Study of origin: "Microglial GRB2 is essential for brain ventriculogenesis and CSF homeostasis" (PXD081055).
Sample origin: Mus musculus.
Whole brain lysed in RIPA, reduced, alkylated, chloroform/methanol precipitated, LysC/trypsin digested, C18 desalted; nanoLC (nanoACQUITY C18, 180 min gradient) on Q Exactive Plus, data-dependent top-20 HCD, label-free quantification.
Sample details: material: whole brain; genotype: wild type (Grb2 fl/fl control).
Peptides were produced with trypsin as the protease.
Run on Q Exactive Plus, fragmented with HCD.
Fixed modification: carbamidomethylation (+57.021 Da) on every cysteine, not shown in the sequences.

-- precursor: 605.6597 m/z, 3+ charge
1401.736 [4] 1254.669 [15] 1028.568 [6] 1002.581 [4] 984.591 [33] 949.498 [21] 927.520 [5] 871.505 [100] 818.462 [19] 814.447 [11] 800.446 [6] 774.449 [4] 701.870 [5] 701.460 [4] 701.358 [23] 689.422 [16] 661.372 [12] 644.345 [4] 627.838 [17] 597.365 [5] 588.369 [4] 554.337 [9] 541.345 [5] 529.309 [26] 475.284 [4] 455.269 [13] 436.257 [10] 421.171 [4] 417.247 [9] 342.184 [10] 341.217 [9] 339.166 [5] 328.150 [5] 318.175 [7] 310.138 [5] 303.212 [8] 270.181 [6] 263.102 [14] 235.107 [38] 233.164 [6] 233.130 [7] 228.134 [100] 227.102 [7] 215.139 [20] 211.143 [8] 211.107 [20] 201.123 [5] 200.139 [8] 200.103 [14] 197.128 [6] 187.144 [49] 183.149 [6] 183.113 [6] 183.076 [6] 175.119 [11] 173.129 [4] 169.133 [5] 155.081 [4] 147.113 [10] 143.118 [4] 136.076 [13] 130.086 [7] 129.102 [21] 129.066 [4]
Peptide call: TLAQFPETLLGDPEKR 0.99
Mods: none
Calculated mass: 1813.9574 Da
Matched intensity: 25%
Backbone bonds with an ion: 10 of 15
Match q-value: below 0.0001
Protein: Potassium voltage-gated channel subfamily A member 4 (Kcna4, Q61423)
Taxon: Mus musculus
Precursor neutral mass: 1813.957 Da
Marked peaks: 175.119: y1, 187.144: a2, 197.128: b2-H2O, 215.139: b2, 303.212: y2, 310.138: internal-PET-H2O, 328.150: internal-PET, 529.309: y4, 627.838: y11^2+, 701.358: y6, 814.447: y7, 927.520: y8, 1028.568: y9, 1254.669: y11, 1401.736: y12